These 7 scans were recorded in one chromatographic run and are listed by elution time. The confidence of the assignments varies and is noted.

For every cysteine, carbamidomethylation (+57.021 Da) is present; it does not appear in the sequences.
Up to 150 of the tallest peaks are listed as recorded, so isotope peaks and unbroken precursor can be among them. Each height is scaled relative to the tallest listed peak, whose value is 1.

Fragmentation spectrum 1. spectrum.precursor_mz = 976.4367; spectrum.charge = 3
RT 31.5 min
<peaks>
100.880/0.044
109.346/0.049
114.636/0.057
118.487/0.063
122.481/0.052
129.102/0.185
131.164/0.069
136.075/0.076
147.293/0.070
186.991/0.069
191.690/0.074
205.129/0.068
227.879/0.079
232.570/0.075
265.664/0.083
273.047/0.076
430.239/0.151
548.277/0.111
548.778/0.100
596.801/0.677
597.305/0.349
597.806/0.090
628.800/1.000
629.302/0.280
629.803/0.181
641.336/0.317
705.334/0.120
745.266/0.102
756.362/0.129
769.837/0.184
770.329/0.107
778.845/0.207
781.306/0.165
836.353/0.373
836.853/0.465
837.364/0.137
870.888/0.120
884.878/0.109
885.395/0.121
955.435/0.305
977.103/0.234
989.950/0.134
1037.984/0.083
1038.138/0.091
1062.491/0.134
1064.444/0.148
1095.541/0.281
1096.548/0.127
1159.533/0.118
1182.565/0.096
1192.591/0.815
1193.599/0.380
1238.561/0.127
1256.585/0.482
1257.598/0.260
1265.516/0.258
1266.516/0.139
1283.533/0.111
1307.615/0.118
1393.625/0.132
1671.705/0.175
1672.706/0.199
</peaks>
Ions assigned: 136.08 (Imm-Y), 430.24 (y4), 596.80 (y12-CH4SO(2+)), 597.31 (y12-CH4SO(2+) 13C), 597.81 (y12-CH4SO(2+) 13C2), 628.80 (y12(2+)), 629.30 (y12(2+) 13C), 629.80 (y12(2+) 13C2), 641.34 (y7-CH4SO), 705.33 (y7), 756.36 (y8-CH4SO), 769.84 (b13-H2O(2+)), 770.33 (b13-NH3(2+)), 778.85 (b13(2+)), 781.31 (b7), 836.35 (b14(2+)), 836.85 (b14(2+) 13C), 884.88 (b15(2+)), 989.95 (b17(2+)), 1062.49 (y10), 1064.44 (b9), 1095.54 (y11-CH4SO), 1096.55 (y11-CH4SO 13C), 1159.53 (y11), 1192.59 (y12-CH4SO), 1193.60 (y12-CH4SO 13C), 1238.56 (y12-H2O), 1256.59 (y12), 1257.60 (y12 13C), 1265.52 (b11), 1266.52 (b11 13C), 1307.62 (y13-CH4SO), 1393.63 (b12), 1671.71 (b14), 1672.71 (b14 13C)
Ranked matches:
1) DGDSYRSPWSNKYDPPLEDGAM[Oxidation]PSAR | 90%
Theoretical neutral mass: 2926.2828 Da
Mass error: +1.9 ppm

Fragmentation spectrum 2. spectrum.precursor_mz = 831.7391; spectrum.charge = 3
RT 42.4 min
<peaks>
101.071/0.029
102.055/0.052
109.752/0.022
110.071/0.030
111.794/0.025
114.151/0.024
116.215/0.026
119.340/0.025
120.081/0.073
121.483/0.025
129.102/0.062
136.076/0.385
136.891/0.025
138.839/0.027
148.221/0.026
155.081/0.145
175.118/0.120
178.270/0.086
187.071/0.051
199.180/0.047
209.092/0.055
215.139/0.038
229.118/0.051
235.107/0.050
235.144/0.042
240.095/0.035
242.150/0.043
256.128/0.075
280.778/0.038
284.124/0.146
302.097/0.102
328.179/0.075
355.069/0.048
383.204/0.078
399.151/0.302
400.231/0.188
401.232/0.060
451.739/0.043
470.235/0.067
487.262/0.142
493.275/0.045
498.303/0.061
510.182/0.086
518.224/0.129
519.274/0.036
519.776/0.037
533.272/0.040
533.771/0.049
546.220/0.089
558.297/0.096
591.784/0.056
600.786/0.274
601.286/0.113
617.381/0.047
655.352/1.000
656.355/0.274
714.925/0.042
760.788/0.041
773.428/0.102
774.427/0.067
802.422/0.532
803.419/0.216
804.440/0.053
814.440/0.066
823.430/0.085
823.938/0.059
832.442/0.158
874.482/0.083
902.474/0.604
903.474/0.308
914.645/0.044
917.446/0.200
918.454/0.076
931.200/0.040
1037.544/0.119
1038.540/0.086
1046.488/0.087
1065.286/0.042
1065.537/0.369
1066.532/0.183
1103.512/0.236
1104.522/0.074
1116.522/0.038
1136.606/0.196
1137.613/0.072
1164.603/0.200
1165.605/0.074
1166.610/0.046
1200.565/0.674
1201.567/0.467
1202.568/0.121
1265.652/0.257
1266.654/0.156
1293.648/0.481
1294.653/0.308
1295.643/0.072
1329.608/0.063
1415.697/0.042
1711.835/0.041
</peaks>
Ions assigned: 101.07 (Imm-Q), 102.06 (Imm-E), 120.08 (Imm-F), 136.08 (Imm-Y), 155.08 (int PG), 175.12 (y1), 187.07 (int GE), 199.18 (a2), 229.12 (int VE), 256.13 (int PAS), 284.12 (int EPG), 302.10 (int GED), 328.18 (y6(2+)), 383.20 (y3-NH3), 399.15 (int PGED), 400.23 (y3), 401.23 (y3 13C), 451.74 (b7(2+)), 470.24 (y4-NH3), 487.26 (y4), 498.30 (b4), 533.27 (b8(2+)), 533.77 (b8(2+) 13C), 546.22 (int PGEDF), 558.30 (y5), 591.78 (y11-H2O(2+)), 600.79 (y11(2+)), 601.29 (y11(2+) 13C), 655.35 (y6), 656.36 (y6 13C), 773.43 (b6), 774.43 (b6 13C), 802.42 (y7), 803.42 (y7 13C), 874.48 (a7), 902.47 (b7), 903.47 (b7 13C), 917.45 (y8), 918.45 (y8 13C), 1037.54 (a8), 1038.54 (a8 13C), 1046.49 (y9), 1065.54 (b8), 1066.53 (b8 13C), 1103.51 (y10), 1104.52 (y10 13C), 1136.61 (a9), 1137.61 (a9 13C), 1164.60 (b9), 1165.61 (b9 13C), 1166.61 (b9 13C2), 1200.57 (y11), 1201.57 (y11 13C), 1202.57 (y11 13C2), 1265.65 (a10), 1266.65 (a10 13C), 1293.65 (b10), 1294.65 (b10 13C), 1329.61 (y12)
Ranked matches:
1) LIRDFQEYVEPGEDFPASPQR | 99%
Theoretical neutral mass: 2492.1972 Da
Mass error: -0.7 ppm

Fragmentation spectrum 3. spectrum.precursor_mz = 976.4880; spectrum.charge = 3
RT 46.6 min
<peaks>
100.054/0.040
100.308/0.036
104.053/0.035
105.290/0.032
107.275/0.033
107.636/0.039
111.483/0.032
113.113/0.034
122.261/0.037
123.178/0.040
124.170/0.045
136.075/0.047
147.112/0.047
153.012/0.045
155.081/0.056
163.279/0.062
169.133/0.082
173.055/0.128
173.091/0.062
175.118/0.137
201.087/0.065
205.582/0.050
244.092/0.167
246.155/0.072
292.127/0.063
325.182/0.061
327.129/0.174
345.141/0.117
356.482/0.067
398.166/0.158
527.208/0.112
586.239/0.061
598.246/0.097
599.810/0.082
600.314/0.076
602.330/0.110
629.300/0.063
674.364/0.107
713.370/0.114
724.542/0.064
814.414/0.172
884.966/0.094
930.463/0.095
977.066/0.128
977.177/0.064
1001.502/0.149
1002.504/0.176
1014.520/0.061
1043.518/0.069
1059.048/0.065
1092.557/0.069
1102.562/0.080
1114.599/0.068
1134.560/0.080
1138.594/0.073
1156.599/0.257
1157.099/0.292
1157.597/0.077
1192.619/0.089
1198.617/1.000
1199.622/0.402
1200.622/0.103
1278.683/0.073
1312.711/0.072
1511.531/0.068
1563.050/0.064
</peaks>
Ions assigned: 155.08 (int AT-H2O), 173.06 (b2), 173.09 (int AT), 175.12 (y1), 201.09 (int AE), 244.09 (b3), 246.16 (y2), 292.13 (int FSG), 327.13 (b4-H2O), 345.14 (b4), 398.17 (b5-H2O), 527.21 (b6-H2O), 598.25 (b7-H2O), 599.81 (y12(2+)), 600.31 (y12(2+) 13C), 713.37 (y7), 814.41 (y8), 1014.52 (y10), 1156.60 (y23(2+)), 1157.10 (y23(2+) 13C), 1157.60 (y23(2+) 13C2), 1198.62 (y12), 1199.62 (y12 13C), 1200.62 (y12 13C2)
Ranked matches:
1) DGATAEAPVLGTFSGNQLPSSITSSGHVAR | 90%
Theoretical neutral mass: 2926.4421 Da
Mass error: +0.0 ppm

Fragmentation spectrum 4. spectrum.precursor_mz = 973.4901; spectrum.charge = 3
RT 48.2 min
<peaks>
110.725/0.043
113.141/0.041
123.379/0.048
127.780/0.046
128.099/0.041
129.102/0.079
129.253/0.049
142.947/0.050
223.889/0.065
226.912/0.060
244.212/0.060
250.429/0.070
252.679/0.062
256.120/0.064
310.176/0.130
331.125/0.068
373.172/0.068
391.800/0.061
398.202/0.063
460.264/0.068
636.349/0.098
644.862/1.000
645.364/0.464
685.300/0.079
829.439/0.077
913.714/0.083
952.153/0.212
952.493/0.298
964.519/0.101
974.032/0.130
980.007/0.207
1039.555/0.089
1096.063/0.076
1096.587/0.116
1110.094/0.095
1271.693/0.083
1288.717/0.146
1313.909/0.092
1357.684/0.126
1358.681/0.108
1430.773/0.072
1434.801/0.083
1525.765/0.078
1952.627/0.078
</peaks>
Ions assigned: 129.10 (y1-H2O), 310.18 (y2), 636.35 (b10-NH3(2+)), 644.86 (b10(2+)), 645.36 (b10(2+) 13C), 829.44 (b14(2+)), 952.15 (prec-CH4SO(3+)), 952.49 (prec-CH4SO(3+) 13C), 980.01 (b17(2+)), 1110.09 (b19(2+)), 1271.69 (b10-NH3), 1288.72 (b10)
Ranked matches:
1) RFNRYPLIIDPSGQATEFIM[Oxidation]NEYK | 60%
2) another sequence or form | 40%

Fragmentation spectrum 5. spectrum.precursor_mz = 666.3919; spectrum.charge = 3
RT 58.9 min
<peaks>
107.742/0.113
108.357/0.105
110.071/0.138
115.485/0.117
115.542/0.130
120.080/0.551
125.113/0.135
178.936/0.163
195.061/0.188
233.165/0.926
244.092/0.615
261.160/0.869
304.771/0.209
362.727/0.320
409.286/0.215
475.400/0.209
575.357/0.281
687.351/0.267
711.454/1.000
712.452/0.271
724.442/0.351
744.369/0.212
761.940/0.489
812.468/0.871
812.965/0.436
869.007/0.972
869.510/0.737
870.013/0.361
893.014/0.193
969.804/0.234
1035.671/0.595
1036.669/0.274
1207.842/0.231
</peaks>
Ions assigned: 120.08 (Imm-F), 233.17 (a2), 261.16 (b2), 575.36 (y10(2+)), 711.45 (y6), 712.45 (y6 13C), 761.94 (y13(2+)), 812.47 (y14(2+)), 812.97 (y14(2+) 13C), 869.01 (y15(2+)), 869.51 (y15(2+) 13C), 870.01 (y15(2+) 13C2), 1035.67 (y9), 1036.67 (y9 13C)
Ranked matches:
1) LFLTMEINPKVPVNLLR | 90%
Theoretical neutral mass: 1996.1543 Da
Mass error: -0.2 ppm

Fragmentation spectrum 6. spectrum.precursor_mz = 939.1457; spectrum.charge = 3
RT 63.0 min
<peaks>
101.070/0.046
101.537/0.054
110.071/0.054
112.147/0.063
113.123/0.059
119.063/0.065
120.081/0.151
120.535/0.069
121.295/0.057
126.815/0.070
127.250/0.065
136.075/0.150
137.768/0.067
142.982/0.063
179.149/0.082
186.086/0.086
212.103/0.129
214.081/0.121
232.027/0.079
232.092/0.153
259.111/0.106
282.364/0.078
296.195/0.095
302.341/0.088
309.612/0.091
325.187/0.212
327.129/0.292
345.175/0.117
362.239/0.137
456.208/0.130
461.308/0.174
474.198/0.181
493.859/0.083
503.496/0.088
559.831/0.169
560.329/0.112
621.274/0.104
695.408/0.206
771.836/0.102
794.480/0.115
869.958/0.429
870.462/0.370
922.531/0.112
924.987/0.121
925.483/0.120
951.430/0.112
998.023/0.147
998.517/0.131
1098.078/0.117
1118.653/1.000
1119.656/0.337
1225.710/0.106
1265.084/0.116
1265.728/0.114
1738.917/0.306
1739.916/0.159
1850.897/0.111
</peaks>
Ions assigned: 101.07 (Imm-Q), 120.08 (Imm-F), 186.09 (int GQ), 212.10 (int PN), 214.08 (b3-H2O), 232.09 (b3), 325.19 (int PVQ), 327.13 (int PND), 345.18 (b4), 362.24 (y3), 456.21 (b5-H2O), 461.31 (y4), 474.20 (int PNDF), 559.83 (y10(2+)), 560.33 (y10(2+) 13C), 695.41 (y6), 794.48 (y7), 869.96 (y15(2+)), 870.46 (y15(2+) 13C), 922.53 (y8), 924.99 (y16-H2O(2+)), 925.48 (y16-H2O(2+) 13C), 998.02 (y18(2+)), 998.52 (y18(2+) 13C), 1098.08 (y20(2+)), 1118.65 (y10), 1119.66 (y10 13C), 1265.73 (y11), 1738.92 (y15), 1739.92 (y15 13C)
Ranked matches:
1) SGSLEFSIAGQPNDFFPVQVSFVSKK | 90%
Theoretical neutral mass: 2814.4228 Da
Mass error: -2.7 ppm

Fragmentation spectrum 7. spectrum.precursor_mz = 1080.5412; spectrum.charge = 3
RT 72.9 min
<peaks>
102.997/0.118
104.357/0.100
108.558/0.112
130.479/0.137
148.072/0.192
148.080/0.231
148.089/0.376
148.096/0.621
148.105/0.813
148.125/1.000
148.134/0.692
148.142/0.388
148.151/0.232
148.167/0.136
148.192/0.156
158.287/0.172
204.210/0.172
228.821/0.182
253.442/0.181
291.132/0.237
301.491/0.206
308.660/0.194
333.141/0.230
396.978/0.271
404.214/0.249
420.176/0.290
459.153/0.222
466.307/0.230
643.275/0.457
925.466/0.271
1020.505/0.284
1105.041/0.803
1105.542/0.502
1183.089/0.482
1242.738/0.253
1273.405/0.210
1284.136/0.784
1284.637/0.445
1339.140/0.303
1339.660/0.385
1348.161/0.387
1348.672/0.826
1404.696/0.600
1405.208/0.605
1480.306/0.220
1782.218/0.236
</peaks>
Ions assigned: 333.14 (b4), 925.47 (y15(2+)), 1105.04 (y18(2+)), 1105.54 (y18(2+) 13C), 1183.09 (y20(2+)), 1284.14 (y22(2+)), 1284.64 (y22(2+) 13C), 1339.14 (y23-H2O(2+)), 1339.66 (y23-NH3(2+)), 1348.16 (y23(2+)), 1348.67 (y23(2+) 13C), 1404.70 (y24(2+)), 1405.21 (y24(2+) 13C)
Ranked matches:
1) STSGVIQTTGVPFDREEQELYELVVEASR | 90%
Theoretical neutral mass: 3238.5994 Da
Mass error: +0.7 ppm

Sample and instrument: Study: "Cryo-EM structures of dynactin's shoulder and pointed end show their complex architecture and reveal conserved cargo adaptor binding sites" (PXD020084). The sample material stems from Homo sapiens. Structural study of the dynactin complex combining cryo-EM with crosslinking mass spectrometry to build models of the shoulder and pointed end. Purified dynactin was crosslinked with BS3, digested, and crosslinked peptides were enriched by strong cation exchange and size exclusion chromatography fractionation before LC-MS/MS; crosslinks support subunit assignment. Experimental condition: run type: fraction series; material: purified dynactin complex from brain; treatment: BS3 crosslinking; dose: 1.5 mM BS3; time: 2 hours crosslinking at 4 °C; extract: peptide size exclusion crosslink enrichment; fraction: SEC fraction 10. Cleavage enzyme: trypsin. MS/MS acquired on Orbitrap Fusion Lumos.